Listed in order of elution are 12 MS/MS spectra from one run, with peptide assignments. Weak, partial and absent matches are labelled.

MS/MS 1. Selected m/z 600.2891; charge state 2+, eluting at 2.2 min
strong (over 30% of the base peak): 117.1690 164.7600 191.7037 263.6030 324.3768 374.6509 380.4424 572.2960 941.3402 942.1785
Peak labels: none made
Top candidate: no peptide assigned

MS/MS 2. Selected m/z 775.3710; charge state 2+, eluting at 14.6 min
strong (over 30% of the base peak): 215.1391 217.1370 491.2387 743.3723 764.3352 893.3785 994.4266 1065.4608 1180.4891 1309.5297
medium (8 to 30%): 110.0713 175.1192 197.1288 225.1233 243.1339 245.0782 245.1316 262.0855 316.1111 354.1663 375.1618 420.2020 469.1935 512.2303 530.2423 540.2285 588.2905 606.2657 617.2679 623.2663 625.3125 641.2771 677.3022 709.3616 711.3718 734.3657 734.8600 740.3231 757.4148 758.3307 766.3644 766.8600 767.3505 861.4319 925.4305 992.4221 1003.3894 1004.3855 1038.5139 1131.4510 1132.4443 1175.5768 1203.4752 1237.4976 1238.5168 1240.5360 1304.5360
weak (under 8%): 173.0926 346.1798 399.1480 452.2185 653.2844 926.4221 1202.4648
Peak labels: {"y(4)": 452.2185, "y(7)": 709.3616, "y(9)": 925.4305, "y(10)": 1038.5139, "y(11)": 1175.5768, "y(11)(2+)": 588.2905, "b(2)": 262.0855, "b(4)": 512.2303, "b(5)": 625.3125, "y(7)-H2O(2+)": 346.1798, "y(9)-CH4SO": 861.4319, "parent-CH4SO(2+)": 743.3723, "parent-H2O(2+)": 766.3644, "parent-NH3(2+)": 766.8600, "immonium H": 110.0713}
Top candidate: NM[+15.9949]LHITDTGVGM[+15.9949]TK
Assignment confidence: good, 90%
Explained intensity: 21%
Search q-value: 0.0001
Protein's organism: Scophthalmus maximus
Probably mixed in: ELEDATESADAMNR [z=2] - y(1) 175.1192, b(2) 243.1339, y(3) 420.2020, y(4) 491.2387, y(5) 606.2657, y(6) 677.3022, y(7) 764.3352, y(8) 893.3785, y(9) 994.4266, y(10) 1065.4608, y(11) 1180.4891, y(12) 1309.5297

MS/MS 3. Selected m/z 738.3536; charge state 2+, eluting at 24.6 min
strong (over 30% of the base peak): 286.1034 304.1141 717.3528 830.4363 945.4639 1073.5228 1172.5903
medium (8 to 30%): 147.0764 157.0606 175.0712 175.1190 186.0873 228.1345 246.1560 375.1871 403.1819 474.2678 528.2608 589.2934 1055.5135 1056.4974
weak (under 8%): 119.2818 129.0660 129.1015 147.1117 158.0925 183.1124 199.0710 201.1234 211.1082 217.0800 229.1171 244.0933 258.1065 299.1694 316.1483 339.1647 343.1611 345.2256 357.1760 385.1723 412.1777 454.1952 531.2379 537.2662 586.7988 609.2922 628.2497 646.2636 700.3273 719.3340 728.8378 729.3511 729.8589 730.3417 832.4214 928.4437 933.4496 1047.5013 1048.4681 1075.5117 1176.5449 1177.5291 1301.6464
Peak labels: {"y(1)": 175.1190, "y(2)": 246.1560, "y(3)": 345.2256, "y(4)": 474.2678, "y(5)": 589.2934, "y(6)": 717.3528, "y(7)": 830.4363, "y(8)": 945.4639, "y(9)": 1073.5228, "y(9)(2+)": 537.2662, "y(10)": 1172.5903, "y(10)(2+)": 586.7988, "b(2)": 175.0712, "b(3)": 304.1141, "b(4)": 403.1819, "b(5)": 531.2379, "b(6)": 646.2636, "y(1)-NH3": 158.0925, "y(6)-NH3": 700.3273, "y(8)-NH3": 928.4437, "y(9)-H2O": 1055.5135, "y(9)-NH3": 1056.4974, "y(9)-H2O(2+)": 528.2608, "b(2)-H2O": 157.0606, "b(3)-H2O": 286.1034, "b(4)-H2O": 385.1723, "a(2)": 147.0764, "a(4)": 375.1871, "parent-H2O(2+)": 729.3511, "int(SE-H2O)": 199.0710, "int(EV-CO)": 201.1234, "int(EV-H2O)": 211.1082, "int(SE)": 217.0800, "int(VQ)": 228.1345, "int(EV)": 229.1171, "int(QD)": 244.0933, "int(SEV)": 316.1483, "int(EVQ-H2O)": 339.1647, "int(VQD)": 343.1611, "int(EVQ)": 357.1760, "parent-H2O(2+)+i": 729.8589}
Top candidate: SSEVQDLQDEVAR
Assignment confidence: firm, 99%
Explained intensity: 89%
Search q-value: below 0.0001

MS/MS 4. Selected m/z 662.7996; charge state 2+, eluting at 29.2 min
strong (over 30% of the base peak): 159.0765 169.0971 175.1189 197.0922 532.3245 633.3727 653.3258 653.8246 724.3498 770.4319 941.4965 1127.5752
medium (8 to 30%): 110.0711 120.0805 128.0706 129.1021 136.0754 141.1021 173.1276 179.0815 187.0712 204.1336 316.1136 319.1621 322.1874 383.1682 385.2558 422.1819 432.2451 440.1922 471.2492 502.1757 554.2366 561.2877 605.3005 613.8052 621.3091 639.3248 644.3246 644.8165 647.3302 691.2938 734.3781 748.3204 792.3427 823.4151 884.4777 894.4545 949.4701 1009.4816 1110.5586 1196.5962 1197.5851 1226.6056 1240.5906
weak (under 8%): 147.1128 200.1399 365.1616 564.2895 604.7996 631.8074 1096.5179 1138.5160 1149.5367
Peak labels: {"y(1)": 147.1128, "y(2)": 204.1336, "y(3)": 319.1621, "y(4)": 432.2451, "y(5)": 561.2877, "y(6)": 724.3498, "y(7)": 823.4151, "y(8)": 894.4545, "y(9)": 1009.4816, "y(10)": 1138.5160, "b(2)": 187.0712, "b(3)": 316.1136, "b(5)": 502.1757, "y(1)-H2O": 129.1021, "a(2)": 159.0765, "immonium Y": 136.0754}
Top candidate: DAEDAVYELDGK
Assignment confidence: firm, 99%
Explained intensity: 19%
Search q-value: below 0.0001

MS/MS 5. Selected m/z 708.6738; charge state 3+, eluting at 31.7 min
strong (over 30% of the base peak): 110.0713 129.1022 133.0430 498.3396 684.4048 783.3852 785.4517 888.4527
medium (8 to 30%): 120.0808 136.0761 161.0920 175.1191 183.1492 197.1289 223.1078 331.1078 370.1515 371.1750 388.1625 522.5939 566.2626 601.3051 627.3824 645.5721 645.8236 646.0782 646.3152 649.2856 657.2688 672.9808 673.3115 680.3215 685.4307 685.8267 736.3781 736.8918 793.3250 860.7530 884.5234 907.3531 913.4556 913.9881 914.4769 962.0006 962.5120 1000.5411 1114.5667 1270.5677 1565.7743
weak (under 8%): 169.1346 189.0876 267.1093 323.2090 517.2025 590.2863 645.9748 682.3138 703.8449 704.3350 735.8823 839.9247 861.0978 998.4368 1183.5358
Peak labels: {"y(1)": 175.1191, "y(7)": 998.4368, "y(9)": 1183.5358, "y(10)": 1270.5677, "y(13)": 1565.7743, "y(13)(2+)": 783.3852, "y(14)(2+)": 839.9247, "y(15)(2+)": 888.4527, "b(2)": 189.0876, "b(3)-H2O": 331.1078, "a(2)": 161.0920, "int(C[+57.0215]PI)": 371.1750, "immonium C(cam)": 133.0430, "immonium Y": 136.0761}
Top candidate: TSC[+57.0215]PIPVVSGKEC[+57.0215]EEIYR
Assignment confidence: good, 90%
Explained intensity: 30%
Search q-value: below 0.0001
Probably mixed in: SYHEEFNPPKEPMKDDVTGEPLIR [z=4] - b(3) 388.1625, y(4) 498.3396, b(4) 517.2025, y(5) 627.3824, y(6) 684.4048, y(7) 785.4517, y(8) 884.5234, b(7) 907.3531, y(10) 1114.5667

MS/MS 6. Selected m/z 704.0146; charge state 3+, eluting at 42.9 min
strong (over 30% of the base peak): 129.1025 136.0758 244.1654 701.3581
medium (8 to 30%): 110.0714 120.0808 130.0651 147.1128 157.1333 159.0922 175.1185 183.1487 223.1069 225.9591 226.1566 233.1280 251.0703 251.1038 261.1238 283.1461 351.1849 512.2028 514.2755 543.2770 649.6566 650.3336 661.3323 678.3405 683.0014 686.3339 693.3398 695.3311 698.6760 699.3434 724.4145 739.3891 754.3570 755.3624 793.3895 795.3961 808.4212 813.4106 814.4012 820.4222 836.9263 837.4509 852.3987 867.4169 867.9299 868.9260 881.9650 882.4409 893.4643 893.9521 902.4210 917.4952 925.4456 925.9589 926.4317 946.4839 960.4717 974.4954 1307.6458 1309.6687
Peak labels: {"y(1)": 147.1128, "y(2)": 244.1654, "y(5)": 543.2770, "y(7)": 755.3624, "y(15)(2+)": 868.9260, "y(16)(2+)": 925.4456, "y(17)(3+)": 649.6566, "b(2)": 261.1238, "b(11)(2+)": 678.3405, "y(1)-H2O": 129.1025, "y(2)-H2O": 226.1566, "y(16)-CH4SO(2+)": 893.4643, "b(15)-H2O(2+)": 867.4169, "b(15)-NH3(2+)": 867.9299, "a(2)": 233.1280, "immonium F": 120.0808, "immonium Y": 136.0758}
Top candidate: YPLAVRPFYTM[+15.9949]PDPSDPK
Assignment confidence: fair, 80%

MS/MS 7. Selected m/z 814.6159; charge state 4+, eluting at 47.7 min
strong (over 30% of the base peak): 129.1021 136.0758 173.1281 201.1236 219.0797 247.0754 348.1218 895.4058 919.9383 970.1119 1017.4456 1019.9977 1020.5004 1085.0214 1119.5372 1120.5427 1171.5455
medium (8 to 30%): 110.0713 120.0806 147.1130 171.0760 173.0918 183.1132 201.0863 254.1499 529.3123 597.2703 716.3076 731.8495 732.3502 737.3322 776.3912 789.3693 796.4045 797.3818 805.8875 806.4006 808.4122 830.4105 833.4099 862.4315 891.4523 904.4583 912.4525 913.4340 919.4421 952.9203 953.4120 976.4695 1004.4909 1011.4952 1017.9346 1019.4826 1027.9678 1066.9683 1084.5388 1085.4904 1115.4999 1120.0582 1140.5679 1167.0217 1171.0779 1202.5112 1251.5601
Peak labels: {"y(1)": 147.1130, "y(4)": 529.3123, "y(6)": 830.4105, "y(9)": 1171.5455, "y(11)(2+)": 731.8495, "y(12)(2+)": 789.3693, "y(14)(2+)": 895.4058, "y(14)(3+)": 597.2703, "y(15)(2+)": 952.9203, "y(16)(2+)": 1017.4456, "y(17)(2+)": 1066.9683, "y(19)(2+)": 1167.0217, "y(20)(2+)": 1202.5112, "y(25)(3+)": 970.1119, "b(2)": 247.0754, "b(3)": 348.1218, "y(1)-H2O": 129.1021, "b(7)-H2O": 737.3322, "b(10)-H2O": 976.4695, "a(2)": 219.0797, "immonium Y": 136.0758, "y(11)(2+)+i": 732.3502}
Top candidate: DMTPPVNPAAEVEDPDDYKPEDWDERPK
Assignment confidence: firm, 99%
Explained intensity: 39%
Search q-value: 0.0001

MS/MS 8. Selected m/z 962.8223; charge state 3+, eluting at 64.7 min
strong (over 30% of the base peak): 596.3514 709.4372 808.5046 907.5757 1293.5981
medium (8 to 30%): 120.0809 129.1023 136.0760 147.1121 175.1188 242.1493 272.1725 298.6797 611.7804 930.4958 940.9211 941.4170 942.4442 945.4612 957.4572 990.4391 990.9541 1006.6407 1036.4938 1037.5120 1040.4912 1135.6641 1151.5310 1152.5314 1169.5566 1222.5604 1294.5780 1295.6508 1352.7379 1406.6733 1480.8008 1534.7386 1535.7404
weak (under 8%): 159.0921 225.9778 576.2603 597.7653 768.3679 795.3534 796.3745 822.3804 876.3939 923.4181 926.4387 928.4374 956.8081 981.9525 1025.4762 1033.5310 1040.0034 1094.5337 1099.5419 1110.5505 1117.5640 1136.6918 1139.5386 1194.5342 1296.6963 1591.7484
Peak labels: {"y(1)": 175.1188, "y(2)": 272.1725, "y(6)": 596.3514, "y(6)(2+)": 298.6797, "y(7)": 709.4372, "y(8)": 808.5046, "y(9)": 907.5757, "y(10)": 1006.6407, "y(13)": 1352.7379, "y(14)": 1480.8008, "b(8)": 795.3534, "b(9)": 923.4181, "b(10)": 1036.4938, "b(11)": 1151.5310, "b(11)(2+)": 576.2603, "b(12)": 1222.5604, "b(12)(2+)": 611.7804, "b(13)": 1293.5981, "b(14)": 1406.6733, "b(15)": 1534.7386, "b(16)": 1591.7484, "b(16)(2+)": 796.3745, "b(17)(2+)": 876.3939, "b(18)(2+)": 940.9211, "b(19)(2+)": 990.4391, "b(20)(2+)": 1040.0034, "b(19)-NH3(2+)": 981.9525, "parent-H2O(3+)": 956.8081, "int(QL)": 242.1493, "b(18)(2+)+i": 941.4170, "b(11)+i": 1152.5314, "b(15)+i": 1535.7404}
Top candidate: VTGHMGPDQLDAALQGC[+57.0215]EVVVIPAGVPR
Assignment confidence: firm, 99%
Explained intensity: 67%
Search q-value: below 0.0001
Protein's organism: Scophthalmus maximus

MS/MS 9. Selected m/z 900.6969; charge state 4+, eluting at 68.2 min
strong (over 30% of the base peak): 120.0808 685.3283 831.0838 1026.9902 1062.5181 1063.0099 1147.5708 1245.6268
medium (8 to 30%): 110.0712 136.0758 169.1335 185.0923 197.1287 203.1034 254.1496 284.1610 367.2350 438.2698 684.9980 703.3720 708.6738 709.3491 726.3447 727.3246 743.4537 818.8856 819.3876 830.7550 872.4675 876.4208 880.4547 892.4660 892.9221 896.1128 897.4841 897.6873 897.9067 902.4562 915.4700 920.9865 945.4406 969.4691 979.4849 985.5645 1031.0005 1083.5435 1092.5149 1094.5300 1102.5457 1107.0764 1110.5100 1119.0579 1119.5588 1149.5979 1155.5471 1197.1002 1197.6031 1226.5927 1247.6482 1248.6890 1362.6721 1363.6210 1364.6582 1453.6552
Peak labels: {"y(7)": 703.3720, "y(9)": 969.4691, "y(10)": 1155.5471, "y(11)": 1226.5927, "y(14)(2+)": 818.8856, "y(18)(2+)": 1026.9902, "y(18)(3+)": 684.9980, "y(19)(2+)": 1062.5181, "y(19)(3+)": 708.6738, "y(20)(2+)": 1119.0579, "y(21)(2+)": 1147.5708, "y(22)(2+)": 1197.1002, "y(23)(2+)": 1245.6268, "y(23)(3+)": 830.7550, "y(25)(2+)": 1362.6721, "b(2)": 203.1034, "b(8)": 876.4208, "b(10)": 1110.5100, "b(2)-H2O": 185.0923, "b(3)-H2O": 284.1610, "b(9)-H2O": 945.4406, "b(10)-H2O": 1092.5149, "int(PV-CO)": 169.1335, "int(PV)": 197.1287, "int(PVG)": 254.1496, "int(PVGI)": 367.2350, "int(PVGIA)": 438.2698, "immonium H": 110.0712, "immonium F": 120.0808, "y(18)(3+)+i": 685.3283, "y(14)(2+)+i": 819.3876, "y(23)(3+)+i": 831.0838, "y(20)(2+)+i": 1119.5588, "y(22)(2+)+i": 1197.6031}
Top candidate: TTVQGM[+15.9949]EISFPVGIAPTAFHC[+57.0215]LAWHEGEVATAR
Assignment confidence: good, 90%
Explained intensity: 61%
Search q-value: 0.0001

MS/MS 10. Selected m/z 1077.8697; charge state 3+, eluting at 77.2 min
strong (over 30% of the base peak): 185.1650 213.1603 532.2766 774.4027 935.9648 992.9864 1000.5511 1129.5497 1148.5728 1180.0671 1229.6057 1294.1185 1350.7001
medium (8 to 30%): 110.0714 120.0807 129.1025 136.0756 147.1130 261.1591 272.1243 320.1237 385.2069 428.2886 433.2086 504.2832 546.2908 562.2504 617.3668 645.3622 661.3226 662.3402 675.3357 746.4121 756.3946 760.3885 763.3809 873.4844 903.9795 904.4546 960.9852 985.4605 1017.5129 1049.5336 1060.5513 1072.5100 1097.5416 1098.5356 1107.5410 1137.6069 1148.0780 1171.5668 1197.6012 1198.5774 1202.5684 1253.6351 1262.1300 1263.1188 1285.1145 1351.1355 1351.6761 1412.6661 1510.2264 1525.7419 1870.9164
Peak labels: {"y(1)": 147.1130, "y(4)": 428.2886, "y(9)": 1000.5511, "y(10)": 1137.6069, "y(12)": 1412.6661, "y(13)": 1525.7419, "y(13)(2+)": 763.3809, "y(16)": 1870.9164, "y(16)(2+)": 935.9648, "y(17)(2+)": 992.9864, "y(18)(2+)": 1049.5336, "y(19)(2+)": 1129.5497, "y(20)(2+)": 1180.0671, "y(21)(2+)": 1229.6057, "y(22)(2+)": 1294.1185, "y(26)(2+)": 1510.2264, "b(2)": 213.1603, "b(4)": 385.2069, "b(5)": 532.2766, "b(6)": 645.3622, "b(7)": 774.4027, "b(8)": 873.4844, "y(1)-H2O": 129.1025, "y(17)-CH4SO(2+)": 960.9852, "y(19)-CH4SO(2+)": 1097.5416, "y(20)-NH3(2+)": 1171.5668, "y(21)-CH4SO(2+)": 1197.6012, "y(22)-CH4SO(2+)": 1262.1300, "y(22)-H2O(2+)": 1285.1145, "b(7)-H2O": 756.3946, "a(2)": 185.1650, "a(5)": 504.2832, "a(6)": 617.3668, "a(7)": 746.4121, "int(FL)": 261.1591, "int(VGD)": 272.1243, "int(GDF)": 320.1237, "int(GDFL)": 433.2086, "immonium H": 110.0714, "immonium F": 120.0807}
Top candidate: LVGDFLEVTC[+57.0215]INPTFIC[+57.0215]DHPQIM[+15.9949]SPLAK
Assignment confidence: firm, 99%
Explained intensity: 71%
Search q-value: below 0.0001

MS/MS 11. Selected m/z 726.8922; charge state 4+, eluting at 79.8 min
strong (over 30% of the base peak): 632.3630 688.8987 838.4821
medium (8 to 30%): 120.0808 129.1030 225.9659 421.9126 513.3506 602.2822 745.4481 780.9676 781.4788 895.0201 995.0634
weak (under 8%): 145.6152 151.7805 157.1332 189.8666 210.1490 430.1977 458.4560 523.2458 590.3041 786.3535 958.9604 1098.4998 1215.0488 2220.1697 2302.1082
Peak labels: {"y(4)": 513.3506, "y(11)(2+)": 632.3630, "y(11)(3+)": 421.9126, "y(12)(2+)": 688.8987, "y(13)(2+)": 745.4481, "y(14)(2+)": 780.9676, "y(15)(2+)": 838.4821, "y(16)(2+)": 895.0201, "y(18)(2+)": 995.0634, "b(12)-H2O": 1098.4998}
Top candidate: DGNGSGTTLLEALDAILPPSRPTDKPLR
Assignment confidence: good, 90%
Explained intensity: 65%
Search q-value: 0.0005

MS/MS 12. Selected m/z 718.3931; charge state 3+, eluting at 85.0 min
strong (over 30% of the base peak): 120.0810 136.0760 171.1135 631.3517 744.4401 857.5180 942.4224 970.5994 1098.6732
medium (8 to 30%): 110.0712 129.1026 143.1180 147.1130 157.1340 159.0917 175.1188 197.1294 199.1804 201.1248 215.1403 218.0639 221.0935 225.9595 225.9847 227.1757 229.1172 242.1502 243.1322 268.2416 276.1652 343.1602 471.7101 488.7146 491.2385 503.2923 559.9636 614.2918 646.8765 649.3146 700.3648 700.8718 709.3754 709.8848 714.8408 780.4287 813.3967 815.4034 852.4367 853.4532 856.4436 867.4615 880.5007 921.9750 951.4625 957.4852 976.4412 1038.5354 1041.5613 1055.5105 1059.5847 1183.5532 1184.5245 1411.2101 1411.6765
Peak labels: {"y(1)": 175.1188, "y(2)": 276.1652, "y(4)": 503.2923, "y(5)": 631.3517, "y(6)": 744.4401, "y(7)": 857.5180, "y(8)": 970.5994, "y(9)": 1098.6732, "b(2)": 171.1135, "b(10)": 942.4224, "b(11)": 1055.5105, "b(12)": 1183.5532, "a(2)": 143.1180}
Top candidate: VAEDGAAAQELQLLLQNLTR
Assignment confidence: firm, 99%
Explained intensity: 37%
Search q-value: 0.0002
Protein's organism: Scophthalmus maximus

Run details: Species: Scophthalmus maximus. The digestion used trypsin. Fragmentation: HCD; instrument: Q Exactive HF.